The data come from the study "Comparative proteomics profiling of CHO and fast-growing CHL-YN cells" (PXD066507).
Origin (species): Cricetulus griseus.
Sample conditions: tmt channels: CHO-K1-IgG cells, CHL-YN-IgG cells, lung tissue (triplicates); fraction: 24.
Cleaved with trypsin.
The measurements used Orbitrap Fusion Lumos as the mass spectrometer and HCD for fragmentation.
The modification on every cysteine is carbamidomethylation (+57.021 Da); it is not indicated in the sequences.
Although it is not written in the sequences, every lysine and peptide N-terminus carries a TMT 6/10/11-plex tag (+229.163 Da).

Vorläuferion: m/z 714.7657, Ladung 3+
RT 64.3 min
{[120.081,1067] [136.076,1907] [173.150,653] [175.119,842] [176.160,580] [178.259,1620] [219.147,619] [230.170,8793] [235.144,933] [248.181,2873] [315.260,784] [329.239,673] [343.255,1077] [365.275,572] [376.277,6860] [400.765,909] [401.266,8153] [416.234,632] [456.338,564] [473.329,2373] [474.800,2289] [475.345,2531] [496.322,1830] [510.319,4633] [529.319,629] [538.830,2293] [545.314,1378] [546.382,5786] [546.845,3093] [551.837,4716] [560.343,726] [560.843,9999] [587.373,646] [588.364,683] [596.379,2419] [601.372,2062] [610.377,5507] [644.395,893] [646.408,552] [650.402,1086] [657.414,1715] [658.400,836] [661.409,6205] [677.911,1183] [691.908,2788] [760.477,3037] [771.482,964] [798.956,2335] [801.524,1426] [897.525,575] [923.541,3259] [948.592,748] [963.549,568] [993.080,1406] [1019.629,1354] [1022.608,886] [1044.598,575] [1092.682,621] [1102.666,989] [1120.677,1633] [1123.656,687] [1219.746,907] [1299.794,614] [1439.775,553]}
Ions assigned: 120.08: Imm-F, 136.08: Imm-Y, 230.17: tag ion, 329.24: b1, 376.28: y1, 401.27: b3^2+, 474.80: b4^2+, 475.35: y2, 510.32: b5^2+, 546.38: y3, 551.84: b6-18^2+, 560.84: b6^2+, 601.37: b7-18^2+, 610.38: b7^2+, 661.41: y4, 691.91: b8^2+, 760.48: y5, 798.96: b10^2+, 801.52: b3, 923.54: y6, 948.59: b4, 1019.63: b5, 1022.61: y7, 1092.68: a6, 1102.67: b6-18, 1120.68: b6, 1123.66: y8, 1219.75: b7, 1439.78: y11-17
Plausible peptides: {"VKDFATVYVDAVK": "very strong"}
Chemical formula: C92[13C]12H167N18[15N]3O26
Calculated mass: 2141.2705 Da
Share of listed intensity explained: 70%
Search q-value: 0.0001